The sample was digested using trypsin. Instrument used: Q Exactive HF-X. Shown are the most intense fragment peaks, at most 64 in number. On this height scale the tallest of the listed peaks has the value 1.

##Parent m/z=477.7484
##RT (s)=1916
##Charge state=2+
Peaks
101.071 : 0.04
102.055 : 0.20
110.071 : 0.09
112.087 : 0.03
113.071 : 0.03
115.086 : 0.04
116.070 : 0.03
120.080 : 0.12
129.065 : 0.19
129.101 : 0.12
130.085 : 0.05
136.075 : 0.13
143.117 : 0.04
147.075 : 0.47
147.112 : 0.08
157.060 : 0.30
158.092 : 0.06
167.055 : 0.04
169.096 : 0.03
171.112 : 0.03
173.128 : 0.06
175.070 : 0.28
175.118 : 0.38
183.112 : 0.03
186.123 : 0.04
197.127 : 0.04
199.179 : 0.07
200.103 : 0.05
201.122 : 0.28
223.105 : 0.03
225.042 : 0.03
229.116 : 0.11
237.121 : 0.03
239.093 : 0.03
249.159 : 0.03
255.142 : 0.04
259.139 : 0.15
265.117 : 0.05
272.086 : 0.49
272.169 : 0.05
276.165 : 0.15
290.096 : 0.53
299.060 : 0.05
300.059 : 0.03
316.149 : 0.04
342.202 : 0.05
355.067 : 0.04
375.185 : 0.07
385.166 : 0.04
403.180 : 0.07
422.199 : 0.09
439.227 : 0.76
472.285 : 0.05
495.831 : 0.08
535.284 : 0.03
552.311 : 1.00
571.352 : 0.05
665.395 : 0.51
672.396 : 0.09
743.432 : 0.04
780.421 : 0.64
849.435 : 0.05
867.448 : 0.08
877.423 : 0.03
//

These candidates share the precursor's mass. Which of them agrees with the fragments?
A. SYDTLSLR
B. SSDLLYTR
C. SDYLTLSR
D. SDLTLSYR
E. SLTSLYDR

B, SSDLLYTR.

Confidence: confident
Assigned peaks: 175.12: y1; 276.17: y2; 439.23: y3; 552.31: y4; 665.40: y5; 780.42: y6; 867.45: y7; 175.07: b2; 290.10: b3; 403.18: b4; 158.09: y1-17; 259.14: y2-17; 422.20: y3-17; 535.28: y4-17; 849.44: y7-18; 157.06: b2-18; 272.09: b3-18; 385.17: b4-18; 147.08: a2; 375.19: a4; 201.12: int(DL-28); 229.12: int(DL); 237.12: int(YT-28); 265.12: int(YT); 316.15: int(SDL); 342.20: int(DLL); 112.09: imm(R-17); 136.08: imm(Y)